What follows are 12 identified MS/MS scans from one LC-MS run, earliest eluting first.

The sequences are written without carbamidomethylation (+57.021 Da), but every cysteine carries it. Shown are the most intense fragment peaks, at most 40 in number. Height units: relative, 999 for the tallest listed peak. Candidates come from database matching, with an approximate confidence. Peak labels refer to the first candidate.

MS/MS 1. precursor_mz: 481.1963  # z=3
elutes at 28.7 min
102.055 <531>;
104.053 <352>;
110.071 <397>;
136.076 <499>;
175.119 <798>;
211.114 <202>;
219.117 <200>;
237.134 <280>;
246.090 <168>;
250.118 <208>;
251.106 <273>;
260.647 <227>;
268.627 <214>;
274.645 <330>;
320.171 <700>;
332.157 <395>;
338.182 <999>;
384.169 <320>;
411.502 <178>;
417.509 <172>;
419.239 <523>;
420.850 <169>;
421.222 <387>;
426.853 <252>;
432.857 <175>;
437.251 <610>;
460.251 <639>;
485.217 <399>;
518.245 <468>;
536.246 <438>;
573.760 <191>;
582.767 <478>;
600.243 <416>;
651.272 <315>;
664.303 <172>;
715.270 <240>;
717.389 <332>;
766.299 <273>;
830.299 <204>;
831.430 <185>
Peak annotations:
y1	175.119
y2	338.182
y3	485.217
y4	600.243
y5	715.270
y6	830.299
b3	384.169
y2-H2O	320.171
y3-CH4SO	421.222
y4-CH4SO	536.246
y5-CH4SO	651.272
y6-CH4SO	766.299
b4-CH4SO	419.239
a2	219.117
imm. E	102.055
imm. M	104.053
imm. H	110.071
imm. Y	136.076
Sequences that fit:
* M[Oxidation]VHVEDDDM[Oxidation]YR (high, 99%)

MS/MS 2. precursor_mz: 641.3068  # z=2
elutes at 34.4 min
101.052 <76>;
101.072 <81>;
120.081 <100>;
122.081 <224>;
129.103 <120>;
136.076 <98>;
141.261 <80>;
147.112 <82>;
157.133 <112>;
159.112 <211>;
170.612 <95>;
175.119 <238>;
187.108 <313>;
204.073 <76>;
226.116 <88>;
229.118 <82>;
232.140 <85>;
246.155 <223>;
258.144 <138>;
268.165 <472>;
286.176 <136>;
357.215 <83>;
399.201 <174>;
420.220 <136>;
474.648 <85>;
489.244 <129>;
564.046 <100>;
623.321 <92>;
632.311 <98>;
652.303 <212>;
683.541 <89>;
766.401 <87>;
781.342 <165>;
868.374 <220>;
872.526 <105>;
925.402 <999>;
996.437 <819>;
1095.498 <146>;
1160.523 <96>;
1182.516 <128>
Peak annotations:
y1	175.119
y2	232.140
y4	489.244
y5	652.303
y6	781.342
y7	868.374
y8	925.402
y9	996.437
y10	1095.498
y11	1182.516
b2	187.108
b3	286.176
b4	357.215
b3-H2O	268.165
a2	159.112
precursor-H2O(2+)	632.311
int. SVA	258.144
imm. Q	101.072
imm. Y	136.076
Sequences that fit:
* VSVAGSEYEQGR (high, 99%)

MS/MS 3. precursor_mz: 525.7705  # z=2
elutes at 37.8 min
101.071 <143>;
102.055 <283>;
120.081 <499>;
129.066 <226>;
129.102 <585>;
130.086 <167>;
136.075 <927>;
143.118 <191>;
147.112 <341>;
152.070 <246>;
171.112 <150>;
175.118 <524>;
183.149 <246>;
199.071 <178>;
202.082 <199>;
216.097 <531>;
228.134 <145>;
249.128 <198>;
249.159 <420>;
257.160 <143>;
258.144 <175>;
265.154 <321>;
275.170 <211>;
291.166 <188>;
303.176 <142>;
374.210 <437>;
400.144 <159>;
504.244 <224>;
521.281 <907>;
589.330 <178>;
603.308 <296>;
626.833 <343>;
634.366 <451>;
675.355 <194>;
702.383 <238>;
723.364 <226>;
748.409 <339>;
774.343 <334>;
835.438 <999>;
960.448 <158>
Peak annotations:
y1	175.118
y2	303.176
y3	374.210
y4	521.281
y5	634.366
y6	748.409
y7	835.438
b2	216.097
b2-NH3	199.071
b4-NH3	400.144
int. NS	202.082
int. NL	228.134
imm. Q	101.071
imm. F	120.081
Sequences that fit:
* TNSNLFAQR (high, 99%)

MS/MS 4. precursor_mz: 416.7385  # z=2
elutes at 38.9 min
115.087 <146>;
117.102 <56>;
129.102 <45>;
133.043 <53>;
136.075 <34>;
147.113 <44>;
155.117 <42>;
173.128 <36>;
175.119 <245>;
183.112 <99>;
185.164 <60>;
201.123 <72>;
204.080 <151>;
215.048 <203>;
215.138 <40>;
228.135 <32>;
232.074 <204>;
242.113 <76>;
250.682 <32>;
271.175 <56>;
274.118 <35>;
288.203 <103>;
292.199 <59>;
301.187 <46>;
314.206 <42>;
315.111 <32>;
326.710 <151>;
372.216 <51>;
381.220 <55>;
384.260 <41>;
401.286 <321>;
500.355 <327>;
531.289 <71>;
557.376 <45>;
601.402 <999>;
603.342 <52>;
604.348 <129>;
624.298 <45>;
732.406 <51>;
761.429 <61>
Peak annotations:
y1	175.119
y2	288.203
y3	401.286
y4	500.355
y4(2+)	250.682
y5	601.402
y6	761.429
y6(2+)	381.220
b2	232.074
y2-NH3	271.175
y3-NH3	384.260
y5-H2O(2+)	292.199
y6-H2O(2+)	372.216
b3-H2O	315.111
a2	204.080
int. TV-CO	173.128
int. TV-H2O	183.112
int. TV	201.123
int. TVL	314.206
imm. C(cam)	133.043
Sequences that fit:
* ACTVLLR (high, 99%)

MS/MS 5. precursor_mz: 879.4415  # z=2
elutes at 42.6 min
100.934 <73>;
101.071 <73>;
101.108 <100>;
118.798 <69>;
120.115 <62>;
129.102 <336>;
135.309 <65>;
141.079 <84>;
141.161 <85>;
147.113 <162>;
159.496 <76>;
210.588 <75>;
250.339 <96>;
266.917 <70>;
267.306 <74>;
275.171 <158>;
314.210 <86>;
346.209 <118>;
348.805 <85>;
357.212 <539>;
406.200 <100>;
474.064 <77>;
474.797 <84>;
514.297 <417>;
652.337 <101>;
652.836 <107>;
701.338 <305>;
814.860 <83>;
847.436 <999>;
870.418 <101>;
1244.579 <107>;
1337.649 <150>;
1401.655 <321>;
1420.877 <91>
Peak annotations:
y1	147.113
y3	275.171
y4	346.209
y6	514.297
y14	1401.655
y14(2+)	701.338
b3	357.212
b11	1244.579
y1-H2O	129.102
a1	101.108
precursor-CH4SO(2+)	847.436
imm. Q	101.071
Sequences that fit:
* KIDPESGM[Oxidation]EQLPAAGAK (fairly high, 90%)

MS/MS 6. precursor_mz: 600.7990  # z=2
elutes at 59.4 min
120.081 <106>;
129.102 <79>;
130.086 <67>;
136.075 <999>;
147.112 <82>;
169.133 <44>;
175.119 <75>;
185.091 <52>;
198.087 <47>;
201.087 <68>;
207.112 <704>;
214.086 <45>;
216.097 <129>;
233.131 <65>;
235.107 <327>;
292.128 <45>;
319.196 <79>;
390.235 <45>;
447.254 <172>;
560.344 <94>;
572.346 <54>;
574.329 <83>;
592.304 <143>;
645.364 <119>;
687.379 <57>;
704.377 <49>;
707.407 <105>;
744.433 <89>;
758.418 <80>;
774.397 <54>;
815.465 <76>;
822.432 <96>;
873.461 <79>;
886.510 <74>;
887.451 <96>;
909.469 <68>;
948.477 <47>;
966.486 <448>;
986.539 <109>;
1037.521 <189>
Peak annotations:
y1	147.112
y3	319.196
y4	390.235
y5	447.254
y6	560.344
y7	707.407
y8	822.432
y9	909.469
y10	966.486
y11	1037.521
b2	235.107
b3	292.128
y1-H2O	129.102
y1-NH3	130.086
y10-H2O	948.477
a2	207.112
int. AGS-H2O	198.087
int. AGS	216.097
imm. F	120.081
imm. Y	136.075
Sequences that fit:
* YAGSDFLGATAK (high, 99%)

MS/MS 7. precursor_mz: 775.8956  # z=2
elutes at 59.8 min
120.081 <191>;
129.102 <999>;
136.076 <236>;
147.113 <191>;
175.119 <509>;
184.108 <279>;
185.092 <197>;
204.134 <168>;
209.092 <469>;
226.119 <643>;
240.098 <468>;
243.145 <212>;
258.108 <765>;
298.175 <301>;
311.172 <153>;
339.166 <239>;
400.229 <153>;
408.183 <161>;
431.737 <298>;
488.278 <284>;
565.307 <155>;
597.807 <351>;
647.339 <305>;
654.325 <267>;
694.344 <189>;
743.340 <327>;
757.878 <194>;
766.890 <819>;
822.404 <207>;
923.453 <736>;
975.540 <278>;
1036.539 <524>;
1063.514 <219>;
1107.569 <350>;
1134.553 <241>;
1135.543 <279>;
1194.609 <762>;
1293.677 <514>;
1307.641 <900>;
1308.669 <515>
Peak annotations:
y1	175.119
y4	565.307
y5	694.344
y6	822.404
y7	923.453
y8	1036.539
y9	1107.569
y10	1194.609
y10(2+)	597.807
y11	1293.677
y11(2+)	647.339
b2	258.108
y3-H2O	400.229
b2-H2O	240.098
b3-H2O	339.166
precursor-H2O(2+)	766.890
imm. F	120.081
Sequences that fit:
* EQVSALTQEFKDR (high, 99%)

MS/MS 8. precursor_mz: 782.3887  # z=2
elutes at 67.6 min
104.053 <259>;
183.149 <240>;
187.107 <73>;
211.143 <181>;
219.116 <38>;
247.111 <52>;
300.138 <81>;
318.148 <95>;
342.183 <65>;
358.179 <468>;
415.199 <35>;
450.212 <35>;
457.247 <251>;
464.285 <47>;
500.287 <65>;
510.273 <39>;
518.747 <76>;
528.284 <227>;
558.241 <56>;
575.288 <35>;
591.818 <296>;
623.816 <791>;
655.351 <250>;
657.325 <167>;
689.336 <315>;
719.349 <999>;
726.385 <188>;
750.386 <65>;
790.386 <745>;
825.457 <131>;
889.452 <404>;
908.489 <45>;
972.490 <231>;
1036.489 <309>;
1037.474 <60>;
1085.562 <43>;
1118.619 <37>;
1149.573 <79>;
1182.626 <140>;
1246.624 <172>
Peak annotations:
y3	450.212
y6	719.349
y7	790.386
y8	889.452
y9	1036.489
y9(2+)	518.747
y10	1149.573
y10(2+)	575.288
y11	1246.624
y11(2+)	623.816
y12(2+)	689.336
b2	187.107
b3	318.148
b4	415.199
b5	528.284
y6-CH4SO	655.351
y7-CH4SO	726.385
y8-CH4SO	825.457
y9-CH4SO	972.490
y11-CH4SO	1182.626
y11-CH4SO(2+)	591.818
b3-H2O	300.138
b5-H2O	510.273
a5	500.287
precursor-CH4SO(2+)	750.386
int. PI-CO	183.149
int. PI	211.143
int. M[Oxidation]V-CO	219.116
int. M[Oxidation]V	247.111
int. MPI	342.183
int. PIM[Oxidation]	358.179
int. PIM[Oxidation]V	457.247
imm. M	104.053
Sequences that fit:
* VSMPIM[Oxidation]VAPTAM[Oxidation]QR (high, 99%)

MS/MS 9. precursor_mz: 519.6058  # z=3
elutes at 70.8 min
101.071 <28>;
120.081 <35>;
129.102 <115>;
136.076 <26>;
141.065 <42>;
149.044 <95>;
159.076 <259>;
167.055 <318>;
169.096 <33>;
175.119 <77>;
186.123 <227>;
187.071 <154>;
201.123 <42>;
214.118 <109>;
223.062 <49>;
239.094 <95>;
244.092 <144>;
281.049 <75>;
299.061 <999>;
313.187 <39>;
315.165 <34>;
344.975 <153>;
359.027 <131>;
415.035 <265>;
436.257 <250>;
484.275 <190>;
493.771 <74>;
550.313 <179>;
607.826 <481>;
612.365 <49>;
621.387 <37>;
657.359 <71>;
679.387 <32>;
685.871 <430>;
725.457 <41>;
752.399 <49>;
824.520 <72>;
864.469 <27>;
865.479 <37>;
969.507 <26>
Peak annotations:
y1	175.119
y8(2+)	436.257
y9(2+)	493.771
y10(2+)	550.313
y11(2+)	607.826
y12(2+)	657.359
y13(2+)	685.871
b2	187.071
b3	244.092
y9-NH3	969.507
a2	159.076
Sequences that fit:
* DAGVDIDAGAELVRR (high, 99%)

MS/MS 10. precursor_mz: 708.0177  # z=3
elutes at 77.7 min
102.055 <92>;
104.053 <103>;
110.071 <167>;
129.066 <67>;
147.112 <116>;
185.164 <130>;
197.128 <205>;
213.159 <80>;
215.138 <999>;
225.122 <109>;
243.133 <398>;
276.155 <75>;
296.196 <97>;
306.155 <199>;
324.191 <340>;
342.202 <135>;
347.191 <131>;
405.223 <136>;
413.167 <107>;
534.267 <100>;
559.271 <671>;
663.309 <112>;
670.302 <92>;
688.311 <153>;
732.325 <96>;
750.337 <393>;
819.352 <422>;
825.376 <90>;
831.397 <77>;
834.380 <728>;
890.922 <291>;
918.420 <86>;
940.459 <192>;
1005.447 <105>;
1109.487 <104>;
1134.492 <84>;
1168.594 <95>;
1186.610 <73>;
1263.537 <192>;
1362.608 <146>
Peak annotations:
y1	147.112
y2	276.155
y3	347.191
y5	559.271
y6	688.311
y7	819.352
y8	918.420
y9	1005.447
y10	1134.492
y11	1263.537
y12	1362.608
y13(2+)	750.337
y15(2+)	834.380
y16(2+)	890.922
y17(2+)	940.459
b2	243.133
b3	342.202
y6-H2O	670.302
y15-H2O(2+)	825.376
b2-H2O	225.122
b3-H2O	324.191
b11-H2O	1186.610
a1	102.055
a2	215.138
int. IV-CO	185.164
int. IV	213.159
int. PAH	306.155
int. PAHV	405.223
int. EPDA	413.167
int. PAHVE	534.267
int. PAHVEE	663.309
imm. M	104.053
imm. H	110.071
Sequences that fit:
* EIVLPAHVEESVMEPDAEK (high, 99%)

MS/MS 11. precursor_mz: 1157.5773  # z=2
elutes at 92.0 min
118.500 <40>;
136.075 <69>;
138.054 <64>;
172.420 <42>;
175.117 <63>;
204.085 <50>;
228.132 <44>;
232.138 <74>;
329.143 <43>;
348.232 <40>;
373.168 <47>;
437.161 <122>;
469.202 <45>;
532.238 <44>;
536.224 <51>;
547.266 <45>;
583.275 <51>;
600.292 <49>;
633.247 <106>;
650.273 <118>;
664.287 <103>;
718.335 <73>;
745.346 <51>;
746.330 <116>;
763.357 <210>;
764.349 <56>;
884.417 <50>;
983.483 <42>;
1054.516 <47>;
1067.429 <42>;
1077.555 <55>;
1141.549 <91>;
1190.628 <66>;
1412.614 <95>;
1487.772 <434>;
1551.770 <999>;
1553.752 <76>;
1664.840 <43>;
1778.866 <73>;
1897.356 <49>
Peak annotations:
y1	175.117
y2	232.138
y8	884.417
y9	983.483
y10	1054.516
y11	1141.549
y15	1551.770
y16	1664.840
y17	1778.866
b4	437.161
b5	536.224
b6	650.273
b7	763.357
y11-CH4SO	1077.555
y15-CH4SO	1487.772
b6-NH3	633.247
b7-H2O	745.346
b7-NH3	746.330
int. NI	228.132
int. DVN	329.143
int. SADV	373.168
imm. Y	136.075
Sequences that fit:
* YSADVNIPAELSAVM[Oxidation]SAAYIGR (fairly high, 90%)

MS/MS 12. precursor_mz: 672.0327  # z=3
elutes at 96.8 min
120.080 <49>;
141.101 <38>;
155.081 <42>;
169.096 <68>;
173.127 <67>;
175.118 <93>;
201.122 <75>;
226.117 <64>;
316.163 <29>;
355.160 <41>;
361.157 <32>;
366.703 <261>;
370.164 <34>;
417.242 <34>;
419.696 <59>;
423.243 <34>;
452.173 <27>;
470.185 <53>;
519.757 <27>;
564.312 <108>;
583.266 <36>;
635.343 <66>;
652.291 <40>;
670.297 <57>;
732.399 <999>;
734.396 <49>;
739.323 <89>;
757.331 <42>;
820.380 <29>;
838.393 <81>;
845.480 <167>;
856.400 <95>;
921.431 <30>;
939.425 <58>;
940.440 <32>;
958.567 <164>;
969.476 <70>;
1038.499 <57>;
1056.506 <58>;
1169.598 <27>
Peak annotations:
y1	175.118
y3	417.242
y4	564.312
y5	635.343
y6	732.399
y6(2+)	366.703
y7	845.480
y7(2+)	423.243
y8	958.567
b2	201.122
b7	670.297
b11	1056.506
b12	1169.598
b7-H2O	652.291
b10-H2O	939.425
b11-H2O	1038.499
a2	173.127
int. PA-CO	141.101
int. PG	155.081
int. PA	169.096
int. PGA	226.117
int. PAF	316.163
int. PGAE	355.160
int. PGAED	470.185
int. PGAEDL	583.266
imm. F	120.080
Sequences that fit:
* LSPGAEDLSSVLLPAFIER (high, 98%)

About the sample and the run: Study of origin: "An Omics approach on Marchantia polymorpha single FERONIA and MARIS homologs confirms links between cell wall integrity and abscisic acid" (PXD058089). The biological source of the sample is Marchantia polymorpha. Recorded for this sample: run type: fraction series; material: thallus with rhizoids; pooled conditions: Tak-1, Tak-2, Mpfer-1, Mpmri-1; extract: strong cation exchange fractionation; fraction: SCX fraction 6. Protein cleavage by trypsin. How were the spectra acquired? On Q Exactive Plus, using HCD.